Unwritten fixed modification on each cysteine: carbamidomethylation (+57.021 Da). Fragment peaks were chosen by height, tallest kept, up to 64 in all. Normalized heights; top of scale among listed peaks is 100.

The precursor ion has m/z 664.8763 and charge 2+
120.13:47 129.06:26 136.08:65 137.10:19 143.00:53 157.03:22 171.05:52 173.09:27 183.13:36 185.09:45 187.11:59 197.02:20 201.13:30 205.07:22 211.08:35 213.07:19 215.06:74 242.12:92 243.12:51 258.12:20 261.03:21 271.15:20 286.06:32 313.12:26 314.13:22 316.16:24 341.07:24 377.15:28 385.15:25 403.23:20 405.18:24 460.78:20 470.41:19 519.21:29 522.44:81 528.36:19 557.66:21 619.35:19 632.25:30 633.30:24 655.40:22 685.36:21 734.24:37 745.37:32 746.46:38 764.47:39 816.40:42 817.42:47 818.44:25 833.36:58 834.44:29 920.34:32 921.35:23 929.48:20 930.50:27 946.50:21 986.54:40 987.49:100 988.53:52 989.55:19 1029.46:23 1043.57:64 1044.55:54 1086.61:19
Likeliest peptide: TLAPIVDFSLSR[Label:13C(6)15N(4)]
ID confidence: 99%
Modified residues: a heavy SILAC label on R12
Chemical formula: C54[13C]6H99N11[15N]4O18
Precursor error: +0.4 ppm
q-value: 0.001
Stretches of unproven order: T1-L2, F8-S9, L10-S11
Assignments:
120.13 47 F immonium
129.06 26 ?
136.08 65 ?
137.10 19 ?
143.00 53 ?
157.03 22 ?
171.05 52 ?
173.09 27 ?
183.13 36 ?
185.09 45 y1
187.11 59 a2
197.02 20 b2-H2O
201.13 30 ?
205.07 22 ?
211.08 35 ?
213.07 19 ?
215.06 74 b2
242.12 92 ?
243.12 51 ?
258.12 20 a3
261.03 21 ?
271.15 20 ?
286.06 32 b3
313.12 26 ?
314.13 22 ?
316.16 24 ?
341.07 24 ?
377.15 28 ?
385.15 25 y3
403.23 20 ?
405.18 24 ?
460.78 20 ?
470.41 19 ?
519.21 29 ?
522.44 81 y9^2
528.36 19 ?
557.66 21 y10^2
619.35 19 y5
632.25 30 ?
633.30 24 ?
655.40 22 ?
685.36 21 ?
734.24 37 y6
745.37 32 ?
746.46 38 ?
764.47 39 ?
816.40 42 ?
817.42 47 ?
818.44 25 ?
833.36 58 y7
834.44 29 y7 iso1
920.34 32 ?
921.35 23 ?
929.48 20 y8-NH3
930.50 27 ?
946.50 21 y8
986.54 40 ?
987.49 100 ?
988.53 52 ?
989.55 19 ?
1029.46 23 ?
1043.57 64 y9
1044.55 54 ?
1086.61 19 ?

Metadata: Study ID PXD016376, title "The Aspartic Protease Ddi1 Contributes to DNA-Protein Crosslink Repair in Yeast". This sample is of Saccharomyces cerevisiae origin. Sample details: material: chromatin fraction. The digestion used trypsin. Fragment spectra were generated by HCD and measured on Orbitrap Fusion. Fragment tolerance: 0.5 m/z.